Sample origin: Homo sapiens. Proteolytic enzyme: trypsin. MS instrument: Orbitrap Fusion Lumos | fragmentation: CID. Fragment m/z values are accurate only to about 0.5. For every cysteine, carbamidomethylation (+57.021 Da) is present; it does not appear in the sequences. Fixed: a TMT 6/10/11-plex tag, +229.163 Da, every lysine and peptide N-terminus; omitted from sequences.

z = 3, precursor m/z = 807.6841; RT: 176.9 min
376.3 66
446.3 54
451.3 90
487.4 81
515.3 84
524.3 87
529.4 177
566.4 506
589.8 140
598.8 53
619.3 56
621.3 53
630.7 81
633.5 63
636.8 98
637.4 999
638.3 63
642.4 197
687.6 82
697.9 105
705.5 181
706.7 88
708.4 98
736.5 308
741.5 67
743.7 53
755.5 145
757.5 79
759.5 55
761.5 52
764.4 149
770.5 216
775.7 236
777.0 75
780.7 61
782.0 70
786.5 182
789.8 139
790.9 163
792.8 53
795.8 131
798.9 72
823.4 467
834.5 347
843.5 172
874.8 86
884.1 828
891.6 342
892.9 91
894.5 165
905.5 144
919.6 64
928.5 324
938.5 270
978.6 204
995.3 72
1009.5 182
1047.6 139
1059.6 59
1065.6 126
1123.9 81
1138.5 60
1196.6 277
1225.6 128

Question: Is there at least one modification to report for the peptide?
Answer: Yes. To be listed: oxidation on M17.

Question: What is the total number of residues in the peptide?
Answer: It has 19 residues.

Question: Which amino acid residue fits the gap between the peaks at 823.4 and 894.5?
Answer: Taking the difference yields 71.1, in agreement with alanine (A), residue mass 71.0.

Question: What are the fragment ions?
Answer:
y3: 451.3
y4: 566.4
y5: 637.4
y6: 736.5
y7: 823.4
y8: 894.5
y9: 1009.5
y10: 1138.5
y11: 1225.6
b2: 487.4
b4: 705.5
b5: 891.6
b6: 978.6
b7: 1065.6
b8: 1196.6
b9²⁺: 642.4
b11²⁺: 764.4
b13²⁺: 843.5
b14²⁺: 892.9
b15²⁺: 928.5
b17²⁺: 1059.6
b18²⁺: 1123.9
y5-H2O: 619.3
b7-H2O: 1047.6
b9-H2O²⁺: 633.5
b10-H2O²⁺: 697.9
b11-H2O²⁺: 755.5
b12-H2O²⁺: 790.9
b13-H2O²⁺: 834.5
b14-H2O²⁺: 884.1
b15-H2O²⁺: 919.6
y5 13C: 638.3

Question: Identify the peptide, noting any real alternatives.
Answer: WASMWSSMSEDASVADM[+15.9949]ER
Probability correct: 99%

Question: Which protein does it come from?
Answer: Protein Mis18-alpha (MIS18A, Q9NYP9), residues 48 to 66.